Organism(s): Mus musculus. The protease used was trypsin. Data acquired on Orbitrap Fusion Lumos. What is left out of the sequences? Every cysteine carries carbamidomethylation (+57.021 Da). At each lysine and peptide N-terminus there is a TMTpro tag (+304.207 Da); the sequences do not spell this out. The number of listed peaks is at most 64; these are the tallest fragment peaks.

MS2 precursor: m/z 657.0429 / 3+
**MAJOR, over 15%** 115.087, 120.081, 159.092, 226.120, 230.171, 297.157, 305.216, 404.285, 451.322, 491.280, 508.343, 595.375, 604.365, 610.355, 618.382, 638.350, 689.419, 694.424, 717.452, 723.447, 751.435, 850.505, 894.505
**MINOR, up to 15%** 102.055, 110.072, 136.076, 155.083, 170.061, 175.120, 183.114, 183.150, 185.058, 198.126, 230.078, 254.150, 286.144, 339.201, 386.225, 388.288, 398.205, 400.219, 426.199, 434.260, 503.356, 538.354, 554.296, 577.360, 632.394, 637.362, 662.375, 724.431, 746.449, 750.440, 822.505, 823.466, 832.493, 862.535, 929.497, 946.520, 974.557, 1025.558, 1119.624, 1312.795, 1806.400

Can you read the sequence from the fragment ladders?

The precursor, m/z 657.0429 with charge state 3+, has neutral mass 1968.107 Da.

y ladder, starting at 19.018 for water plus a proton, read from the C-terminus:
y1 451.322: +432.304 = K(+304.21)
y2 508.343: +57.021 = G
y3 694.424: +186.081 = W
y4 823.466: +129.042 = E
y5 894.505: +71.039 = A
y7 1119.624: +225.119 = a gap (could be P + Q, in either order)
From the end of the y ladder to the whole peptide (MH+): 849.49 = an open gap

b series, reading in from the N-terminus, initial value a proton (1.007):
b1 434.260: +433.253 = E with the terminal +304.21
b2 491.280: +57.020 = G
b3 638.350: +147.070 = F
b4 751.435: +113.085 = L/I
b5 850.505: +99.070 = V

That gives EGFLV<225.119>AEWGK; these steps do not settle the rest. I and L are not distinguished.

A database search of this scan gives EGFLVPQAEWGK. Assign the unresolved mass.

225.119 Da is PQ, whose residues add up to 225.111.
Calculated mass 1968.097 Da; observed 1968.107 Da.

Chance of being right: 0.99
Annotation:
102.055 imm(E)
120.081 imm(F)
159.092 imm(W)
198.126 int. PQ-CO
226.120 int. PQ
297.157 int. PQA
305.216 whole tag
339.201 y3-NH3^2
426.199 int. PQAE
434.260 b1
451.322 y1
491.280 b2
508.343 y2
610.355 a3
638.350 b3
694.424 y3
751.435 b4
822.505 a5
823.466 y4
832.493 b5-H2O
850.505 b5
894.505 y5
1119.624 y7